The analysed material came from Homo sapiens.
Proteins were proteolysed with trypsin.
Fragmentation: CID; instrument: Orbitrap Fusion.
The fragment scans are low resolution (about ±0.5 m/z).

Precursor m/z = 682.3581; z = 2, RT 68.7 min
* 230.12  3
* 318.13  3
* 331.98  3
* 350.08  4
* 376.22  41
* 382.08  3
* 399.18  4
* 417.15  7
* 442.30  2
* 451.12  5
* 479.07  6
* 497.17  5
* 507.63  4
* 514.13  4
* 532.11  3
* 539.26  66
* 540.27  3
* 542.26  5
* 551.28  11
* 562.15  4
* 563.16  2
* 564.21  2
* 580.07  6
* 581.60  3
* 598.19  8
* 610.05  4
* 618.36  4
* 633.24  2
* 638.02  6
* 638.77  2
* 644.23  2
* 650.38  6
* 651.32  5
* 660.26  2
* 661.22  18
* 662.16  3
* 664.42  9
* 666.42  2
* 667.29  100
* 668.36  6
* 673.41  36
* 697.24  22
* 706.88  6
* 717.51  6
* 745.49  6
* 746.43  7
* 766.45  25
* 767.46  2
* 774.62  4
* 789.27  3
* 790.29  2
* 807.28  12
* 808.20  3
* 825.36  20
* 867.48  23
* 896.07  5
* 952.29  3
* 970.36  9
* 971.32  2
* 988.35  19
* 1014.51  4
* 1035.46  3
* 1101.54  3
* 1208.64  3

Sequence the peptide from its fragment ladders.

The 2+ precursor ion, m/z 682.3581, has neutral mass 1362.702 Da.

From the C-terminus, the y series, with water plus one proton (19.018) as its origin:
y1 376.22: +357.20 = K(+229.16)
y2 539.26: +163.04 = Y
y3 667.29: +128.03 = Q
y4 766.45: +99.16 = V
y5 867.48: +101.03 = T
y6 1014.51: +147.03 = F
y7 1101.54: +87.03 = S
Remainder from the last y ion to MH+: 262.17 = a gap that could be D + F, or D + M(+15.99), or M + M, or V + Y

Series: b; read from: N-terminus; start: a proton (1.007):
b 350.08: +349.07 = a gap that could be W + Y
b 497.17: +147.09 = F
b 598.19: +101.02 = T
b 697.24: +99.05 = V
b 825.36: +128.12 = Q
b 988.35: +162.99 = Y
Step from the final b ion to the whole peptide (MH+ - H2O): 357.35 = K(+229.16)

These singly charged ions give only part of the sequence: <262.17>SFTVQYK[TMT6plex].

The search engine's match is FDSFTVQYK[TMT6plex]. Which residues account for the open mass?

FD accounts for the 262.17 gap (calc. 262.095).
The peptide's calculated mass is 1362.702 Da.

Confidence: 0.99
What each peak is: 331.98: b3-18 | 350.08: b3 | 376.22: y1 | 479.07: b4-18 | 497.17: b4 | 539.26: y2 | 540.27: y2 iso1 | 551.28: y7(2+) | 598.19: b5 | 650.38: y3-17 | 667.29: y3 | 668.36: y3 iso1 | 673.41: parent-18(2+) | 697.24: b6 | 766.45: y4 | 767.46: y4 iso1 | 807.28: b7-18 | 825.36: b7 | 867.48: y5 | 970.36: b8-18 | 988.35: b8 | 1014.51: y6 | 1101.54: y7